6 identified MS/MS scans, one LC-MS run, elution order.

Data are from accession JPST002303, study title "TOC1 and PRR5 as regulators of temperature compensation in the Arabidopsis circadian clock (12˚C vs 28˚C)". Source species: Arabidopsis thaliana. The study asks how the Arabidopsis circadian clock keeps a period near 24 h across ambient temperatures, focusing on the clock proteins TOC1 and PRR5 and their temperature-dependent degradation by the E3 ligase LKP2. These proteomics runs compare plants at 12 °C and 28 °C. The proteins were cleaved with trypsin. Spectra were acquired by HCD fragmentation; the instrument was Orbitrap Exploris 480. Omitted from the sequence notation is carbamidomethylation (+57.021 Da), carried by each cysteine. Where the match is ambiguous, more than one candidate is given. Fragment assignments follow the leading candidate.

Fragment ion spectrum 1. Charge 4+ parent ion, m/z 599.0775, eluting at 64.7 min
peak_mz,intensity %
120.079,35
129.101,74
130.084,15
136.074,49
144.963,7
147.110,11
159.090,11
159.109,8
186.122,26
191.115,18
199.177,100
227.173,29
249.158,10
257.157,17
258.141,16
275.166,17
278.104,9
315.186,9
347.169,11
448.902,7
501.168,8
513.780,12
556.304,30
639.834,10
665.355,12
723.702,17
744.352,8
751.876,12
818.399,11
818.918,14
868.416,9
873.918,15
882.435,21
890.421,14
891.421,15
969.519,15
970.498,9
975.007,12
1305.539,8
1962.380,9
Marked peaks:
y1 +K: 147.110
y2 +Q: 275.166
y5 +YNI: 665.355
y11^2: 639.834
y14^2 +LED: 818.399
y15^2 +Q: 882.435
y17^2 +GK: 975.007
b2 +LI: 227.173
y1-H2O: 129.101
y1-NH3: 130.084
y2-H2O: 257.157
y2-NH3: 258.141
y15-NH3^2: 873.918
a2: 199.177
int. GK: 186.122
immonium F: 120.079
immonium Y: 136.074
Likeliest peptide: LIFAGKQLEDGRTLADYNIQK
Estimated confidence: 0.90
Runners-up: none in contention
Modifications: none; Intensity explained: 63%

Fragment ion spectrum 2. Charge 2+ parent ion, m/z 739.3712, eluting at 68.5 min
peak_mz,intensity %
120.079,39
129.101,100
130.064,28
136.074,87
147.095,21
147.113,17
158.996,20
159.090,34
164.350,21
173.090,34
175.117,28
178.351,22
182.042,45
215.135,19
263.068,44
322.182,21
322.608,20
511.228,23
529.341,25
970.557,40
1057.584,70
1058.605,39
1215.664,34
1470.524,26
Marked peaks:
y1 +R: 175.117
y5: 529.341
y10: 970.557
y11 +S: 1057.584
y13 +SA: 1215.664
b2 +DM[Oxidation]: 263.068
Likeliest peptide: DM[Oxidation]SASGDGIVAGLIR
Estimated confidence: 0.90
Runners-up: none in contention
Modifications: oxidation on M2; Intensity explained: 28%

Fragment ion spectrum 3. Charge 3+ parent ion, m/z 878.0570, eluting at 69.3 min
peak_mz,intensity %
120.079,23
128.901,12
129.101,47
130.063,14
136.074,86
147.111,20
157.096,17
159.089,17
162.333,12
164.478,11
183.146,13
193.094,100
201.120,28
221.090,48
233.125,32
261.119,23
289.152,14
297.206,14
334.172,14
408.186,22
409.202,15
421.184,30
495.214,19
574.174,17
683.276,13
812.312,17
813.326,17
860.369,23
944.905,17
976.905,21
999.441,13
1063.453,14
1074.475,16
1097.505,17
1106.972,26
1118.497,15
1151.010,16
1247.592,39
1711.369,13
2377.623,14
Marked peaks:
y1 +K: 147.111
y3 +NC: 421.184
y5 +FD: 683.276
y6 +E: 812.312
b2 +GY: 221.090
b3 +I: 334.172
y1-H2O: 129.101
a2: 193.094
int. PYF: 408.186
int. SPYF: 495.214
immonium F: 120.079
immonium Y: 136.074
Likeliest peptide: GYISPYFVTDSEKM[Oxidation]SVEFDNCK
Estimated confidence: 0.90
Runners-up: none in contention
Modifications: oxidation on M14; Intensity explained: 47%; Protein: Chaperonin 60 subunit beta 1, chloroplastic (CPN60B1, P21240); Residues: 252-273; Protein's organism: Arabidopsis thaliana

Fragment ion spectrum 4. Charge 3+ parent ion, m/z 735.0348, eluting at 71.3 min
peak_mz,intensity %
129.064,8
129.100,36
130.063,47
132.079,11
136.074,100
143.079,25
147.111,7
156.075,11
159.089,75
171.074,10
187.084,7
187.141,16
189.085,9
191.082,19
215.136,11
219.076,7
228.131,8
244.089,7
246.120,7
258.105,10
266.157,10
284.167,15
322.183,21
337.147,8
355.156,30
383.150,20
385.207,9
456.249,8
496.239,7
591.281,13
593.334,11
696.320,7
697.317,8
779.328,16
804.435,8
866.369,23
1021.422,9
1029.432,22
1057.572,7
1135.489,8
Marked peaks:
y2 +FR: 322.183
y5 +GPD: 591.281
y8 +SGM: 866.369
y9 +Y: 1029.432
b5: 593.334
b10-H2O: 1057.572
immonium Y: 136.074
Likeliest peptide: IQHLTPNIGTVYSGMGPDFR
Estimated confidence: 0.90
Runners-up: none in contention
Modifications: none; Intensity explained: 28%; Protein: Proteasome subunit alpha type-2-B (PAB2, Q8L4A7); Residues: 65-84; Protein's organism: Arabidopsis thaliana

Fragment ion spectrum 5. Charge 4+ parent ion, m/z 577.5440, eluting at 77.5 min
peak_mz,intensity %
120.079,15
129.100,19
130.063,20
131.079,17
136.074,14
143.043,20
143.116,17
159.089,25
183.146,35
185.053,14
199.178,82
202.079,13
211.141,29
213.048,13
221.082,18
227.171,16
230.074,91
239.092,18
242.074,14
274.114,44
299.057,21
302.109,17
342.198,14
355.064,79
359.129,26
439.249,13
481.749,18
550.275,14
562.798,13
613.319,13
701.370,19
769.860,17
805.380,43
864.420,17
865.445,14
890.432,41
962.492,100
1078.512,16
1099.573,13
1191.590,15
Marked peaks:
y7: 865.445
y8 +P: 962.492
y8^2: 481.749
y9^2 +H: 550.275
y12^2 +EFY: 769.860
y13^2 +A: 805.380
y15^2 +GL: 890.432
b2 +LI: 227.171
b3 +D: 342.198
a2: 199.178
int. DW-CO: 274.114
int. DW: 302.109
int. DWG: 359.129
immonium F: 120.079
immonium Y: 136.074
immonium W: 159.089
Likeliest peptide: LIDWGLAEFYHPGKEYNVR
Estimated confidence: 0.90
Runners-up: none in contention
Modifications: none; Intensity explained: 47%

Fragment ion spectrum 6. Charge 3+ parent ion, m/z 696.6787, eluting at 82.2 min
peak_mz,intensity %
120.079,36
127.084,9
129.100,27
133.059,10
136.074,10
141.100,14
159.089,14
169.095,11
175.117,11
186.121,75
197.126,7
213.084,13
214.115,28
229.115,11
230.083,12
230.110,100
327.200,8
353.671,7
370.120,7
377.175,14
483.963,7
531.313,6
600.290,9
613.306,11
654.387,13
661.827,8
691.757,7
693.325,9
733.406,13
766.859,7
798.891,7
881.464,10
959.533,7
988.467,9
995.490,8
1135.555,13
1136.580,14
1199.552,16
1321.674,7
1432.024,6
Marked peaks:
y1 +R: 175.117
y4 +DKL: 531.313
y6 +TT: 733.406
y8 +DF: 995.490
y10 +GM[Oxidation]: 1199.552
y10^2: 600.290
y11^2 +W: 693.325
y12^2 +F: 766.859
b2 +NV: 214.115
b3 +L: 327.200
a2: 186.121
int. TQF: 377.175
immonium F: 120.079
immonium W: 159.089
Likeliest peptide: NVLTQFWGM[Oxidation]DFTTDKLR
Estimated confidence: 0.90
Runners-up: none in contention
Modifications: oxidation on M9; Intensity explained: 42%; Protein: Small ribosomal subunit protein eS1y (RPS3AB, Q42262); Residues: 95-111; Protein's organism: Arabidopsis thaliana